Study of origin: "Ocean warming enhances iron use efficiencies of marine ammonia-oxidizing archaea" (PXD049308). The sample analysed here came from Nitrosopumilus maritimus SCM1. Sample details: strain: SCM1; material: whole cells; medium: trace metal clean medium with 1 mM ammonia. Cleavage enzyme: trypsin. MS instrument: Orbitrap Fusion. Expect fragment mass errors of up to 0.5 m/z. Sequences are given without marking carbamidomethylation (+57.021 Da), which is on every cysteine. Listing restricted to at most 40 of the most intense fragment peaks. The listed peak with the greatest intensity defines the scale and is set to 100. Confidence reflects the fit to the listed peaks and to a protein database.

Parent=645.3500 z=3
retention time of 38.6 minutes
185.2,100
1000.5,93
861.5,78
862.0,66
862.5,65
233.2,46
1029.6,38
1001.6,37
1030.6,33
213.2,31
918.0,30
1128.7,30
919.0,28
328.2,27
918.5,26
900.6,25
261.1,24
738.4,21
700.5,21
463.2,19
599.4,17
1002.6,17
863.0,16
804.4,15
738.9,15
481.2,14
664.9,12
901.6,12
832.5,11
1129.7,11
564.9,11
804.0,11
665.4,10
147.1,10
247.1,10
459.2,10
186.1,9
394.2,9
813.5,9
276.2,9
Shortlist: {"VLDMFSIKPIDNATLEK": "confident"}
Mods: none
Chemical formula: C87H144N20O27S
Calculated mass: 1933.0231 Da
Mass error: +2.6 ppm
Matched intensity: 49%
Bond coverage: 9 of 16
Source protein: Transketolase central region (Nmar_0300, A9A412)
Location: 228-244
Measured neutral mass: 1933.028 Da
Order not fixed by the main ion series: S6-I7, P9-L15
Annotated peaks:
  147.1 y1
  276.2 y2
  1000.5 y9
  1128.7 y10
  564.9 y10²⁺
  664.9 y12²⁺
  738.4 y13²⁺
  804.4 y14²⁺
  861.5 y15²⁺
  918.0 y16²⁺
  213.2 b2
  328.2 b3
  459.2 b4
  185.2 a2
  1001.6 y9 iso1
  1129.7 y10 iso1